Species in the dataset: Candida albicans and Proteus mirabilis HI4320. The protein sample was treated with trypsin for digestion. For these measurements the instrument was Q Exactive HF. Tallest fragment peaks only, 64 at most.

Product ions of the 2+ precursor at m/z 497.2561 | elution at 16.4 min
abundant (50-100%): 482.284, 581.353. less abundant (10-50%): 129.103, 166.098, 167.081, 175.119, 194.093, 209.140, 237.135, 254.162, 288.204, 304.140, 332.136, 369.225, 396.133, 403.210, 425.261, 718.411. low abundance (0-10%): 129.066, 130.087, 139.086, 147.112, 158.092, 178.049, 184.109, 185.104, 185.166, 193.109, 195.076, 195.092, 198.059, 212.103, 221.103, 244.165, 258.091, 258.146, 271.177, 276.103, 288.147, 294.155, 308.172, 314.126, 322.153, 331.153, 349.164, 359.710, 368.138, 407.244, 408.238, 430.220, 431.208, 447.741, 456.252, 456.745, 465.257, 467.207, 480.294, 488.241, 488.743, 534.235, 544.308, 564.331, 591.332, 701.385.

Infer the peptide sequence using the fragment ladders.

Precursor m/z = 497.2561, charge = 2+, neutral mass = 992.498 Da.

y ions in order from the C-terminus, measured from water plus a proton (19.018):
y1 175.119: +156.101 = R
y2 288.204: +113.085 = L/I
y3 425.261: +137.057 = H
y4 482.284: +57.023 = G
y5 581.353: +99.069 = V
y6 718.411: +137.058 = H
Spacing between the final y ion and MH+: 275.09 = a gap (could be M(+15.99) + Q, in either order)

These steps get as far as <275.09>HVGHLR, leaving the gaps open. L stands for leucine or isoleucine, which have the same mass.

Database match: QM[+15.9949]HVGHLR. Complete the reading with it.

275.09 Da is QM[+15.9949], whose residues add up to 275.094.
Total: 992.497 Da calculated, 992.498 Da from the precursor.

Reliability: 0.99
Assigned peaks: 158.092 = y1-NH3, 175.119 = y1, 209.140 = internal-HV-CO, 212.103 = b2-CH4SO, 237.135 = internal-HV, 258.091 = b2-H2O, 271.177 = y2-NH3, 276.103 = b2, 288.204 = y2, 294.155 = internal-HVG, 308.172 = internal-GHL, 349.164 = b3-CH4SO, 359.710 = y6^2, 396.133 = b3-NH3, 407.244 = internal-VGHL, 408.238 = y3-NH3, 425.261 = y3, 465.257 = y4-NH3, 482.284 = y4, 488.743 = parent-NH3^2, 564.331 = y5-NH3, 581.353 = y5, 701.385 = y6-NH3, 718.411 = y6